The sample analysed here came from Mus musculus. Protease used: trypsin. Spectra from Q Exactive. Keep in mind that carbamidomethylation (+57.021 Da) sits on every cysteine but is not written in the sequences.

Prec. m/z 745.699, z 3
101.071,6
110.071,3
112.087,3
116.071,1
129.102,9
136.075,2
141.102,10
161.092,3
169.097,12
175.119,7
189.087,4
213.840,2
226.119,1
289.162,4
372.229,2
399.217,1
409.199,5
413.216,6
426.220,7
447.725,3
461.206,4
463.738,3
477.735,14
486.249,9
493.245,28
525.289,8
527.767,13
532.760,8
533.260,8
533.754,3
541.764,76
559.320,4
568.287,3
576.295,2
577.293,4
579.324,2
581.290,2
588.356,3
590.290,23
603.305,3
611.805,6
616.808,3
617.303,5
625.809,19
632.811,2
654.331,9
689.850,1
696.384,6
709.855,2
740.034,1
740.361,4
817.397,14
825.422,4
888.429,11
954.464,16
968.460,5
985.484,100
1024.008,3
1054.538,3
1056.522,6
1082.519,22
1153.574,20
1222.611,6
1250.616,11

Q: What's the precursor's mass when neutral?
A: In daltons, 2234.075, from (m/z − 1.00728) × 3.

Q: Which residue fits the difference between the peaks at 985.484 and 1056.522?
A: The gap is 71.038, which matches alanine (A), residue mass 71.037.

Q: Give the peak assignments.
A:
* 175.119 = y1
* 289.162 = y2
* 426.220 = y3
* 525.289 = y4
* 654.331 = y5
* 817.397 = y6
* 409.199 = y6++
* 888.429 = y7
* 985.484 = y8
* 493.245 = y8++
* 1056.522 = y9
* 1153.574 = y10
* 577.293 = y10++
* 1024.008 = y17++
* 189.087 = b2
* 559.320 = b5
* 696.384 = b6
* 825.422 = b7
* 413.216 = b7++
* 954.464 = b8
* 477.735 = b8++
* 1082.519 = b9
* 541.764 = b9++
* 590.290 = b10++
* 1250.616 = b11
* 625.809 = b11++
* 709.855 = b13++
* 968.460 = y8-NH3
* 568.287 = y10-H2O++
* 632.811 = y11-NH3++
* 532.760 = b9-H2O++
* 581.290 = b10-H2O++
* 616.808 = b11-H2O++
* 161.092 = a2
* 1222.611 = a11
* 141.102 = PA-CO internal
* 169.097 = PA internal
* 226.119 = QP internal
* 461.206 = PAYE internal
* 101.071 = imm Q
* 110.071 = imm H
* 112.087 = imm R-NH3
* 136.075 = imm Y
* 533.260 = b9-H2O++ 13C

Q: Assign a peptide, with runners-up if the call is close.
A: TSTLRHEEQPAPAYEVHNR
Match confidence: confident

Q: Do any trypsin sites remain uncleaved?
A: No cut occurred after R5, so the count is 1.

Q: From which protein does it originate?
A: Tight junction protein 1 (Tjp1, P39447), residues 1151 to 1169.